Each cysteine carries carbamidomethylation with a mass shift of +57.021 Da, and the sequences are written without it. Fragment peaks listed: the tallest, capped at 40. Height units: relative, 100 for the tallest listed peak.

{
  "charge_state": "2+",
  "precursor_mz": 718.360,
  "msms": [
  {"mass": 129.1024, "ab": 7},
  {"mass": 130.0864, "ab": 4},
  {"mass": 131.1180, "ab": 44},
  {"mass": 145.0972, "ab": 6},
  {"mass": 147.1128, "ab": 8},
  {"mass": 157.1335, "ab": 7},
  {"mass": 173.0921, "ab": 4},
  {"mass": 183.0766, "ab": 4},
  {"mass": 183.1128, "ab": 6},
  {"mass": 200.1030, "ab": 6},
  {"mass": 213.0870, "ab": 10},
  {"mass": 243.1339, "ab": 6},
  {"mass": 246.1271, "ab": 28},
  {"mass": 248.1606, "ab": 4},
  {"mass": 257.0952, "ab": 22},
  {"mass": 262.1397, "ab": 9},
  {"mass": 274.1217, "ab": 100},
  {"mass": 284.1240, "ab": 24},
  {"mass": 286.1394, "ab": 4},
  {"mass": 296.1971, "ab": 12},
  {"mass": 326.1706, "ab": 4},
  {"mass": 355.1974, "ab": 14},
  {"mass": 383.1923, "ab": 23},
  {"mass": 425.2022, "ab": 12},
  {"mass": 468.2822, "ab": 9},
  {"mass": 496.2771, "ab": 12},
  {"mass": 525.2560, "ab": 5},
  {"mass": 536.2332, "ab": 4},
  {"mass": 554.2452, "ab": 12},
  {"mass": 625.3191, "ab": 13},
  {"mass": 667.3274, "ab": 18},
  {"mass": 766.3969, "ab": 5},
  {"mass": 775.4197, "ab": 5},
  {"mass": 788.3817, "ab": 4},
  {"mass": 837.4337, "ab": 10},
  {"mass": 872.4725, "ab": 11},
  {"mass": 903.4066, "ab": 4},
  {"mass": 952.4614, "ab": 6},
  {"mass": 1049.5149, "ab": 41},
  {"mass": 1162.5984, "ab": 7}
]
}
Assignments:
ion	m/z
y1-H2O	129.1024
y1-NH3	130.0864
y1	147.1128
int(PD)	213.0870
int(LE)	243.1339
a2	246.1271
y2	262.1397
b2	274.1217
int(PDA)	284.1240
int(DAV)	286.1394
int(IPD)	326.1706
int(PDAV)	383.1923
y3	425.2022
int(PDAVL)	496.2771
y9^2	525.2560
y4-H2O	536.2332
y4	554.2452
int(PDAVLE)	625.3191
y5	667.3274
y6	766.3969
y7	837.4337
y8	952.4614
y9	1049.5149
y10	1162.5984
Putative peptide: LCIPDAVLEYDK 0.99
Monoisotopic mass: 1434.7065 Da
Matched intensity: 70%
Measured neutral mass: 1434.705 Da

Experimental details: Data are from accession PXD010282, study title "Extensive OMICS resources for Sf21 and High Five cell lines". The study covers Spodoptera frugiperda and Trichoplusia ni. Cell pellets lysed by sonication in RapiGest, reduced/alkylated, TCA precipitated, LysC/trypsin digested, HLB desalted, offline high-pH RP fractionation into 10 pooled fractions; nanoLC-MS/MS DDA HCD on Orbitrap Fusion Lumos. Experimental condition: strain: Sf21; material: cells; extract: tryptic peptides, high pH reversed-phase prefractionated; method: MaxQuant Andromeda peak list, HCD FTMS. Digestion protease: trypsin. These are deconvoluted peaks, so an ion of higher charge, the precursor included, can appear at its 1+ m/z.